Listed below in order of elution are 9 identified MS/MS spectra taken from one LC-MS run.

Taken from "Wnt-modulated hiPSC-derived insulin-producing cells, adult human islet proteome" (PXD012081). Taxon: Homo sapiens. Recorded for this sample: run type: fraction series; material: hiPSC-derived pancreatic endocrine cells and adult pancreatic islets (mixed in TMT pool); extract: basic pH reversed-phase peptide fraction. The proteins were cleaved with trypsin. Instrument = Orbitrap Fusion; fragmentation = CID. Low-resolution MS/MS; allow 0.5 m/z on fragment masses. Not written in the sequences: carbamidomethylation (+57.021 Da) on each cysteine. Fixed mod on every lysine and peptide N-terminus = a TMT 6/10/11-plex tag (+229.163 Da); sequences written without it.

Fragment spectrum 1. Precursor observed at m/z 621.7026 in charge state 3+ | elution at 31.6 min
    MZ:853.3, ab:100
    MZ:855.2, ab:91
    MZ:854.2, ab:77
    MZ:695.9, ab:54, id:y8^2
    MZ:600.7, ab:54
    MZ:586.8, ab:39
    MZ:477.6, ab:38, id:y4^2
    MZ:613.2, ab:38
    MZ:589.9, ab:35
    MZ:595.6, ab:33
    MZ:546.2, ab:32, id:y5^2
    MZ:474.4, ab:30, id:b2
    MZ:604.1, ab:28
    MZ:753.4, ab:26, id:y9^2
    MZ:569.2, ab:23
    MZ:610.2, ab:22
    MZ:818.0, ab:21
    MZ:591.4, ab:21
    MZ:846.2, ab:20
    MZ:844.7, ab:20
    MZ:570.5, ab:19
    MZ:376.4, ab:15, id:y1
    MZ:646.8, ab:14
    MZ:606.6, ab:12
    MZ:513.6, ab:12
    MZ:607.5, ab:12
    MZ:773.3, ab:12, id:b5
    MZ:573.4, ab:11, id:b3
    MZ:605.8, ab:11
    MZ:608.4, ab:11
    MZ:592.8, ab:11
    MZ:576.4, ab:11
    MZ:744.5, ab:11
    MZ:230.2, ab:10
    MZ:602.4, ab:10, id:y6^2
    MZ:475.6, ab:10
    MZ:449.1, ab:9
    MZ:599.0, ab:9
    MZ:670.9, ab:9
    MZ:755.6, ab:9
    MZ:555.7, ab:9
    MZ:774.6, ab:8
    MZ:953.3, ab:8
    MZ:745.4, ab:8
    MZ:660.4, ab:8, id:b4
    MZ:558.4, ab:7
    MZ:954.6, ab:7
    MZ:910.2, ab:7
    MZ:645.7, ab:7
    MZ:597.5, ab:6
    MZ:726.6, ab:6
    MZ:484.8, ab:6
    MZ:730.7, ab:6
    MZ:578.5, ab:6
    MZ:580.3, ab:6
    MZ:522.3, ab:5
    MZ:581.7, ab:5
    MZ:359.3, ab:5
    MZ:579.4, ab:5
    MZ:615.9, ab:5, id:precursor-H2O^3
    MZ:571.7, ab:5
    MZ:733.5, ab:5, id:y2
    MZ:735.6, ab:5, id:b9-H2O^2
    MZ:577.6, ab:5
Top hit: EDVSLHGYKK, probability 99%
PTMs: only the fixed ones; Explained intensity: 21%; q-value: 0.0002; Protein match: Twinfilin-1 (TWF1, Q12792); Residues: 127-136; Taxon: Homo sapiens

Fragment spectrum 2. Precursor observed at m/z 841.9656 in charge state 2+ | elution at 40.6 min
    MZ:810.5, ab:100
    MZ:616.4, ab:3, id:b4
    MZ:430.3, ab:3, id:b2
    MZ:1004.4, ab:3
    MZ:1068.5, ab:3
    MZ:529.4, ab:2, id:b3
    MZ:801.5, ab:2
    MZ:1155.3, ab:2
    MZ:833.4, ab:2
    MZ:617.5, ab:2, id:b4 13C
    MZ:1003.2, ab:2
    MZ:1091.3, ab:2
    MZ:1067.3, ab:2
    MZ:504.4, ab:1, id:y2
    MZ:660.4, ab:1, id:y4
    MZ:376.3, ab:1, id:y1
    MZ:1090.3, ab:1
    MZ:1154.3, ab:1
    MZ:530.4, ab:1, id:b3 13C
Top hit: AEVSPM(ox)YGVQK, probability 90%
PTMs: oxidation on M6; Explained intensity: 11%; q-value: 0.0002; Protein match: Growth hormone-inducible transmembrane protein (GHITM, Q9H3K2); Residues: 302-312; Taxon: Homo sapiens

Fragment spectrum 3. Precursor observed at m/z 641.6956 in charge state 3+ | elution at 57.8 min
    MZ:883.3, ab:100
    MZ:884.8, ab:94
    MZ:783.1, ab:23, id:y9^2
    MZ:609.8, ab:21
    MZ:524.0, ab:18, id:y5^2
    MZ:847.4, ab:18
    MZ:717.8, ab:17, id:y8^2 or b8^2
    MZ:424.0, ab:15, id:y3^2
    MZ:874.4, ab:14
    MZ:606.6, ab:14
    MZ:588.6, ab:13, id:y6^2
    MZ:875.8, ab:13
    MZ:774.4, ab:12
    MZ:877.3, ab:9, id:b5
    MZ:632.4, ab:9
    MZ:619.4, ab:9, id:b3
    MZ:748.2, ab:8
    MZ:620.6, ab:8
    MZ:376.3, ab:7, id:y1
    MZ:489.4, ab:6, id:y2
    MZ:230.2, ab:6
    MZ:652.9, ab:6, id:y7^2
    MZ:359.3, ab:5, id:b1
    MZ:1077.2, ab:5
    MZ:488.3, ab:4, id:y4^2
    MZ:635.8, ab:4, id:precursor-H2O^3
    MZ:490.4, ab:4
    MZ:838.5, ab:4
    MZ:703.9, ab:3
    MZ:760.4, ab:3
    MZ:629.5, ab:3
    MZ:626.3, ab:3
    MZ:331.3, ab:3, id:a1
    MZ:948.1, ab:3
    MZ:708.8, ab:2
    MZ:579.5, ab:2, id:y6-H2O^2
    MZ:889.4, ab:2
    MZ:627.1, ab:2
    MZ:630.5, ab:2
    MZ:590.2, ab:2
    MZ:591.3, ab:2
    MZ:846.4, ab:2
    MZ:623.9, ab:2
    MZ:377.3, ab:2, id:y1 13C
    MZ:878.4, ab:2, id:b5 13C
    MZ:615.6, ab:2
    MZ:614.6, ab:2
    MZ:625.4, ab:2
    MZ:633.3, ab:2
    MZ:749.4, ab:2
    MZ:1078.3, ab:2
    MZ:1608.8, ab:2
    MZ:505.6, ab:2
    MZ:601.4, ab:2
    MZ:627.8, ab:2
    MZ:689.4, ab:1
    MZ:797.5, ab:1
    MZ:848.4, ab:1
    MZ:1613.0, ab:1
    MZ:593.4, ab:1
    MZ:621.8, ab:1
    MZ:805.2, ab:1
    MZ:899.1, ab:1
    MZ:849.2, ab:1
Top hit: EMEEEAEKLK, probability 99%
PTMs: only the fixed ones; Explained intensity: 27%; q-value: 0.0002

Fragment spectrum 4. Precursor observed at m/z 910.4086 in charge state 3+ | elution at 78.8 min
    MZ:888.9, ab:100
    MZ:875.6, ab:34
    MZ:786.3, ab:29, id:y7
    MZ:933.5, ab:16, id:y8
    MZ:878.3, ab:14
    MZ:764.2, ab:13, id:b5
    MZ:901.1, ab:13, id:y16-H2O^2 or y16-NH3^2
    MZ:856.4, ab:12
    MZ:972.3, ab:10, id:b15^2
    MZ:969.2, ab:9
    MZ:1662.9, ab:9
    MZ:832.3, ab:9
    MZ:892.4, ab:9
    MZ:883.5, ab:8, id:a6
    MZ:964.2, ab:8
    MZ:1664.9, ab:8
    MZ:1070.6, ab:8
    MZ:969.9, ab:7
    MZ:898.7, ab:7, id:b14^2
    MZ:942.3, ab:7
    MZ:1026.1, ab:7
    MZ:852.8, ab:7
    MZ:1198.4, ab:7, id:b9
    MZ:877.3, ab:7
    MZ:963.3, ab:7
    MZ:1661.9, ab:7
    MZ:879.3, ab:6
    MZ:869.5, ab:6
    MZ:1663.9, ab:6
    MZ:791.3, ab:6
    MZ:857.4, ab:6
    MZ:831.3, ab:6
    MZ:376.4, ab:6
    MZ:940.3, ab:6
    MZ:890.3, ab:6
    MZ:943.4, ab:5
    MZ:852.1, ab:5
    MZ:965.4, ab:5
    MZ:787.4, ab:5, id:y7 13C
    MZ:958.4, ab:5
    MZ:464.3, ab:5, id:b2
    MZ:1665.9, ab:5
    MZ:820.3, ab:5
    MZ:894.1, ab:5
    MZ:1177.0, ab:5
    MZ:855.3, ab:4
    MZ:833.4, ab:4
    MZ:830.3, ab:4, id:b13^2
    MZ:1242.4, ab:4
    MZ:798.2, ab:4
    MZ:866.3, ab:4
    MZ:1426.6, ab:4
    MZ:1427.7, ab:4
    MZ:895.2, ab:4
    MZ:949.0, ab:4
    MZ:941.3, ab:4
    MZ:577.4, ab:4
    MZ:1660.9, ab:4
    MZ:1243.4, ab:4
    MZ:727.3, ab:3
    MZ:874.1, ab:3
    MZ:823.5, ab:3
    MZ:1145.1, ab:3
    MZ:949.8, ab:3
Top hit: AYNADFDGDEM(ox)NAHFPQSELGR, probability 90%
PTMs: oxidation on M11; Explained intensity: 22%; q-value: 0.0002; Protein match: DNA-directed RNA polymerase I subunit RPA1 (POLR1A, O95602); Residues: 584-605; Taxon: Homo sapiens

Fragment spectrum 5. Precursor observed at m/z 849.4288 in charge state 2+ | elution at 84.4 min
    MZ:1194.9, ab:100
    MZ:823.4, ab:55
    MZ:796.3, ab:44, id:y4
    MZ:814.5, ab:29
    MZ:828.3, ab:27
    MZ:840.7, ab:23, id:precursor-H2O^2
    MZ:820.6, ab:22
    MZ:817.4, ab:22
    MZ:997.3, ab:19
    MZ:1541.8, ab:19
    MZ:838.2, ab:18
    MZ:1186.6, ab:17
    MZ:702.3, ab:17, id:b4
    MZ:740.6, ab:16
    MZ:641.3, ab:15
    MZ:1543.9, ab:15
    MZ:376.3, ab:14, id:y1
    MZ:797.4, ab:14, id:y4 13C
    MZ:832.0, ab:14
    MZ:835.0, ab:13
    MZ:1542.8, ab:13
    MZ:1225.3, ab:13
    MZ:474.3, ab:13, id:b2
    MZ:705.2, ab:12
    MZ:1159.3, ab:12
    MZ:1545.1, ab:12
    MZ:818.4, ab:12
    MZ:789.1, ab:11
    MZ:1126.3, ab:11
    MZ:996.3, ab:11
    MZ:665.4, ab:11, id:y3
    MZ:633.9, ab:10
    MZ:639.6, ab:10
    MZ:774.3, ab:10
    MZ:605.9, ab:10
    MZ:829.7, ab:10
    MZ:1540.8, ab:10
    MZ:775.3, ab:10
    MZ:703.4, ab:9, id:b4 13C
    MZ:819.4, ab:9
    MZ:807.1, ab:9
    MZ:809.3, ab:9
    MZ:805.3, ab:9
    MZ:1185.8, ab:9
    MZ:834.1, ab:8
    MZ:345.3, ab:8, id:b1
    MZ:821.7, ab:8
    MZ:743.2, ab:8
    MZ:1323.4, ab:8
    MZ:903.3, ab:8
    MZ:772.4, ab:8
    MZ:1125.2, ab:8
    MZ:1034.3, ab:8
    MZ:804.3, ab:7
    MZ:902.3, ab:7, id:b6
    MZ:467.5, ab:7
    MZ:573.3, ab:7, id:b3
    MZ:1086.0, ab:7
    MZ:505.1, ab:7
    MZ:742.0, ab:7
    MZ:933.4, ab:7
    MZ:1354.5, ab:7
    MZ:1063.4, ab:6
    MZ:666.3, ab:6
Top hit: DEVESLMCEK, probability 90%
PTMs: only the fixed ones; Explained intensity: 18%; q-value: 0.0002; Protein match: Serine/threonine-protein kinase N1 (PKN1, Q16512); Residues: 655-664; Taxon: Homo sapiens

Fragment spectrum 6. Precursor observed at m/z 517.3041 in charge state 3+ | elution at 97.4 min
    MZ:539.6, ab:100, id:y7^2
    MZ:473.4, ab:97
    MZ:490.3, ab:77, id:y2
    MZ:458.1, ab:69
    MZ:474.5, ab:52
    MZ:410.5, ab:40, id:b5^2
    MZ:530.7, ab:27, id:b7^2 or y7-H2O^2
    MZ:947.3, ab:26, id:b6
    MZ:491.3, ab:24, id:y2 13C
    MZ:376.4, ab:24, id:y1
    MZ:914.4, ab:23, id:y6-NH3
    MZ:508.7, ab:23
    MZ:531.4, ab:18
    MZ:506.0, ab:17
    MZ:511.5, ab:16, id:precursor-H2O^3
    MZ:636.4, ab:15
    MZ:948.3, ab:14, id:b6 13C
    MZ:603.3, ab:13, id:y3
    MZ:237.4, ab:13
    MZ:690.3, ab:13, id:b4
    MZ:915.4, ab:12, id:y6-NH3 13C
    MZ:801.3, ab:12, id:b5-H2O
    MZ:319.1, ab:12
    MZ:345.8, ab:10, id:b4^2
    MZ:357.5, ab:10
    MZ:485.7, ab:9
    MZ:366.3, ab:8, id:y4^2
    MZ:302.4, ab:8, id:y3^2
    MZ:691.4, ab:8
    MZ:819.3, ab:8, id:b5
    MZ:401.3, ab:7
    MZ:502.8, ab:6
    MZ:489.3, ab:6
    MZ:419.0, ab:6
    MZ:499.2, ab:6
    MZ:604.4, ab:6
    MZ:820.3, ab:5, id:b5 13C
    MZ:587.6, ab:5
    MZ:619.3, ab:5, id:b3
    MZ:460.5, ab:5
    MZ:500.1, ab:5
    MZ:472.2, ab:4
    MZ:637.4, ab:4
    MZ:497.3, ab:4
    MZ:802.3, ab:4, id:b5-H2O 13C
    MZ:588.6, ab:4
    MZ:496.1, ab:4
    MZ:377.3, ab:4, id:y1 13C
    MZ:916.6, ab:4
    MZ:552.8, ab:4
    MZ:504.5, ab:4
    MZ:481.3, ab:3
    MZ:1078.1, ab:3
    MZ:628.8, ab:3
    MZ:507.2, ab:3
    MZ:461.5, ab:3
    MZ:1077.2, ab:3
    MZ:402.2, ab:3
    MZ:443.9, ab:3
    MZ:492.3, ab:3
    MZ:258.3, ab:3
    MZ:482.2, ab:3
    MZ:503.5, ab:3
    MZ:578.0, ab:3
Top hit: IEFAEQINK, probability 99%
PTMs: only the fixed ones; Explained intensity: 51%; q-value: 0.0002; Protein match: Pinin (PNN, Q9H307); Residues: 272-280; Taxon: Homo sapiens

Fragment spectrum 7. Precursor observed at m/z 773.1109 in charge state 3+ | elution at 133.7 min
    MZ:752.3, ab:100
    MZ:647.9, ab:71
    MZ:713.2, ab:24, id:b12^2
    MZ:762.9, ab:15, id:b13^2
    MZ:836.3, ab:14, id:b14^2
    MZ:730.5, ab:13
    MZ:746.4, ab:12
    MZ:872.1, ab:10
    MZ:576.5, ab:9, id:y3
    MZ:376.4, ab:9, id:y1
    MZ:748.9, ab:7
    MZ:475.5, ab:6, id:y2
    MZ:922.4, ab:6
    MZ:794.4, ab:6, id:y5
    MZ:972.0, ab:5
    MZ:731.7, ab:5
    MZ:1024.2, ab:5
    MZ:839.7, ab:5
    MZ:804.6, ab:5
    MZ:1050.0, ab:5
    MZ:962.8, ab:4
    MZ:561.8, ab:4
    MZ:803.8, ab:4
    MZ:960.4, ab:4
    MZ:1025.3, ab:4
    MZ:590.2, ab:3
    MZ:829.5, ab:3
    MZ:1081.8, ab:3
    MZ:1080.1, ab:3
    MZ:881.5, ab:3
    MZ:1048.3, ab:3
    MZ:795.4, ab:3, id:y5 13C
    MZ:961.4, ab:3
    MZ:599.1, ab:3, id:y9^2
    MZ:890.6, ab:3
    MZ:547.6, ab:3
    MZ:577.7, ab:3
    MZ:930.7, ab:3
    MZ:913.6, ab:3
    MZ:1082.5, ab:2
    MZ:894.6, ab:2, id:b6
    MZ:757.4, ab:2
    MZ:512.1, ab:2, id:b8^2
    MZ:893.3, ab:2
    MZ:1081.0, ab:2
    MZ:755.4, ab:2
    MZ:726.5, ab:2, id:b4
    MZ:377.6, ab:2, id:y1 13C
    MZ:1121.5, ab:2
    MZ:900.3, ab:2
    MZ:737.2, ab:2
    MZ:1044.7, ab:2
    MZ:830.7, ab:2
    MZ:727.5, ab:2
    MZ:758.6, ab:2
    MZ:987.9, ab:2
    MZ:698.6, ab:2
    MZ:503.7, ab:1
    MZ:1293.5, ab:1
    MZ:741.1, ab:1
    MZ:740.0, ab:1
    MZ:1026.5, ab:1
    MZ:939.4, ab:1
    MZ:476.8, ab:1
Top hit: LNRLPAAGVGDMVM(ox)ATVK, probability 99%
PTMs: oxidation on M14; Explained intensity: 22%; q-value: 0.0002; Protein match: Large ribosomal subunit protein uL14 (RPL23, P62829); Residues: 49-66; Taxon: Homo sapiens

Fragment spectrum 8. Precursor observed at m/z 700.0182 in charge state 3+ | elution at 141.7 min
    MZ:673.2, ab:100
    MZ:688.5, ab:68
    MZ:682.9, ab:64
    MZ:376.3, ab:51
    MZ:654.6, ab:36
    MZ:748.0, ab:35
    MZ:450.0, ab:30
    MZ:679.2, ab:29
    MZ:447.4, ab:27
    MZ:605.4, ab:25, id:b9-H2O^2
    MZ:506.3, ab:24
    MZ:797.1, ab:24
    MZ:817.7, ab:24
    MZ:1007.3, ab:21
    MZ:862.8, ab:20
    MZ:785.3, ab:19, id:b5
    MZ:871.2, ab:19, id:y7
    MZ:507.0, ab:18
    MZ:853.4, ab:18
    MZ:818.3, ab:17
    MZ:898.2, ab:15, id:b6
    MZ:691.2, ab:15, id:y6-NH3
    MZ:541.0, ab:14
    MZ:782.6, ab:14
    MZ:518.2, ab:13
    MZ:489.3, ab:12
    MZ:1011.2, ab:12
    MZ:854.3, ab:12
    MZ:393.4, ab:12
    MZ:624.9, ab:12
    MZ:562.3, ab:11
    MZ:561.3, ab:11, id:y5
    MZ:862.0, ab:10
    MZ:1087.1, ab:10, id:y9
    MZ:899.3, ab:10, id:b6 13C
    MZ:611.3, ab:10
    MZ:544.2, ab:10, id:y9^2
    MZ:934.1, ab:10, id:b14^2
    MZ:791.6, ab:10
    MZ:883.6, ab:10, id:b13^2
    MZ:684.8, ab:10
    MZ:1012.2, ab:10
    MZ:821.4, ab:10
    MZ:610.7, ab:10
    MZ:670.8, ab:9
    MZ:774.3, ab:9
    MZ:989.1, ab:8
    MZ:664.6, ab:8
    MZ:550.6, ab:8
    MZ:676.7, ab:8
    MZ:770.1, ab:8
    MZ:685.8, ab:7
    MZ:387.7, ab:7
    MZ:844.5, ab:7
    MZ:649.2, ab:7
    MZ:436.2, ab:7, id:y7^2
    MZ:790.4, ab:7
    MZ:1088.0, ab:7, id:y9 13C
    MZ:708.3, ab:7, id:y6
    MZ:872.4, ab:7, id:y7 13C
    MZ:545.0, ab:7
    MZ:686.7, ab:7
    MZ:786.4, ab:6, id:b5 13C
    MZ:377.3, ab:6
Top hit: QALQDLLSEYM(ox)NNTGR, probability 90%
PTMs: oxidation on M11; Explained intensity: 17%; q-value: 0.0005; Protein match: Catenin alpha-2 (CTNNA2, P26232); Residues: 340-355; Taxon: Homo sapiens

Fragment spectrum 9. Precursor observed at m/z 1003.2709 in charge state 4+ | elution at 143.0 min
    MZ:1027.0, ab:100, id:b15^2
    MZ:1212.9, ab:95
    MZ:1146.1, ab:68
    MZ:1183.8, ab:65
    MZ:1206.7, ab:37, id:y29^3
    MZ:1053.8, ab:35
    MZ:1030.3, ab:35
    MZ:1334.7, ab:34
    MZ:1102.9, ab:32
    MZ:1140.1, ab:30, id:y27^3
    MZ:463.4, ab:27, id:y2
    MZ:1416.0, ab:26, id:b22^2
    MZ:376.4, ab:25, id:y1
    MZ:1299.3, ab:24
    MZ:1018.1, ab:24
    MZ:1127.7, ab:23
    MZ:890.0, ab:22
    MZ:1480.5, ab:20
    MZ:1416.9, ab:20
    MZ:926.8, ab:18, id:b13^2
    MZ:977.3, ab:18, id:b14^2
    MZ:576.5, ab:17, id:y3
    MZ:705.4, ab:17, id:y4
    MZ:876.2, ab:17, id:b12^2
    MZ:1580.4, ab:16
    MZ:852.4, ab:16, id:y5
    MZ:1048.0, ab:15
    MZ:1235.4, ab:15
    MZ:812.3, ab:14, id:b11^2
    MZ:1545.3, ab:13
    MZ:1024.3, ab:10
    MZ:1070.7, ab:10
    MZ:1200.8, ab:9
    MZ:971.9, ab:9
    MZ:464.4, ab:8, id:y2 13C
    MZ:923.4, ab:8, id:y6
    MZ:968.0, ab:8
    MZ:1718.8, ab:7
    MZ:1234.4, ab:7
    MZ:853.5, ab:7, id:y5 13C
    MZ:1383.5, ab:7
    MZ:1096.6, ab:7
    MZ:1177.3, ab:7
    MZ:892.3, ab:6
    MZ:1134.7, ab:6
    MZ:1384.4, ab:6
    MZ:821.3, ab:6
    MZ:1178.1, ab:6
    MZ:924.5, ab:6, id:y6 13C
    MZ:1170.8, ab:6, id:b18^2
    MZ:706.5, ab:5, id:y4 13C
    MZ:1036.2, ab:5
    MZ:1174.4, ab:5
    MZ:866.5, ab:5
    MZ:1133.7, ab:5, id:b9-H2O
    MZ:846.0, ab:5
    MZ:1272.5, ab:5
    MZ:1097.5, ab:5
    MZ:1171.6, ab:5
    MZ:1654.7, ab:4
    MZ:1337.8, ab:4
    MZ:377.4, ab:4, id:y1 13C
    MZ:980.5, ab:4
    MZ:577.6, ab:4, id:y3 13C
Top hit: YLSEVASGDNKQTTVSNSQQAYQEAFEISK, probability 99%
PTMs: only the fixed ones; Explained intensity: 37%; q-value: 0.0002; Protein match: 14-3-3 protein beta/alpha (YWHAB, P31946); Residues: 130-159; Taxon: Homo sapiens